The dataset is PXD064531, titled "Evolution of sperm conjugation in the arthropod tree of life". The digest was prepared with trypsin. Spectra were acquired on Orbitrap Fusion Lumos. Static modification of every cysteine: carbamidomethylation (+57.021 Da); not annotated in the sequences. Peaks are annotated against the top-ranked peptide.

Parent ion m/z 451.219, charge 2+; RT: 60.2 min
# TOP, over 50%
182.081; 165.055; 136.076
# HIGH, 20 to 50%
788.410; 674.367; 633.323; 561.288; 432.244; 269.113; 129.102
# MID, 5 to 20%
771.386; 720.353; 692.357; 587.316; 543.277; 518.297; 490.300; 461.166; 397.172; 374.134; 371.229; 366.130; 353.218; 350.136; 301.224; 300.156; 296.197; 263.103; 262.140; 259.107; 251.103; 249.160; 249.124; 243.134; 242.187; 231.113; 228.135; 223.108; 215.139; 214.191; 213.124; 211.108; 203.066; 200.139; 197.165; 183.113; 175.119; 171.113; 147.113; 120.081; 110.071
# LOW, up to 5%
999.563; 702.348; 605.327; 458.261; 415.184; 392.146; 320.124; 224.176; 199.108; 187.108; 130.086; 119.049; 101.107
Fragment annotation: a(1) = 101.107; Imm-F = 120.081; Imm-Y = 136.076; y(1) = 182.081; DS internal = 203.066; a(2) = 214.191; IE-28 internal = 215.139; b(2)-18 = 224.176; b(2) = 242.187; IE internal = 243.134; y(2)-18 = 251.103; FD internal = 263.103; y(2) = 269.113; FDS internal = 350.136; b(3)-18 = 353.218; y(3)-18 = 366.130; b(3) = 371.229; EFD-18 internal = 374.134; EFD internal = 392.146; a(4) = 490.300; b(4) = 518.297; a(5) = 605.327; b(5) = 633.323; a(6) = 692.357; b(6)-18 = 702.348; b(6) = 720.353
Assignment: KIEFDSY
Match probability: 0.98
Modified residues: none; Monoisotopic mass: 900.4229 Da; Cleavages seen: 5 of 6; Cleavage: one end was not made by the enzyme; Order not shown by the fragments: K1-I2